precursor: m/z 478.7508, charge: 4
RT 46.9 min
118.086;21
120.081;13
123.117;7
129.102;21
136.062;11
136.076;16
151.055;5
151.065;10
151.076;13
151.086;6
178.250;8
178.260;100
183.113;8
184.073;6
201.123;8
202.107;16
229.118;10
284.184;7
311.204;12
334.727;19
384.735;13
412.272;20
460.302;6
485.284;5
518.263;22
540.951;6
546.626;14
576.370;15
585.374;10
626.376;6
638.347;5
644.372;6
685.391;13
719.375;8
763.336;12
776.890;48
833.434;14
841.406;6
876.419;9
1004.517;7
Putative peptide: AQRDYELKKAAYDIEV - 90%
PTMs: none
Bond coverage: 7 of 15
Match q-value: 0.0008
Protein: Flotillin-1 (FLOT1, O75955)
Location: 212-227
Taxon: Homo sapiens
Peak identities: {"y1": 118.086, "b6": 763.336, "b7": 876.419, "b8": 1004.517, "b12^2": 719.375, "b13^2": 776.890, "b13^3": 518.263, "b14^2": 833.434, "y2-18": 229.118, "Imm-Y": 136.076}

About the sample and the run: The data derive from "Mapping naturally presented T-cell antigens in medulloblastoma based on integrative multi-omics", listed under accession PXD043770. The sample was prepared from Homo sapiens. Sample conditions: material: brain tumor tissue; clinical group: medulloblastoma; extract: HLA class II immunoprecipitation (Tü39 and L243). No protease digestion was performed before the peptides were measured. Instrument: Orbitrap Fusion Lumos, HCD.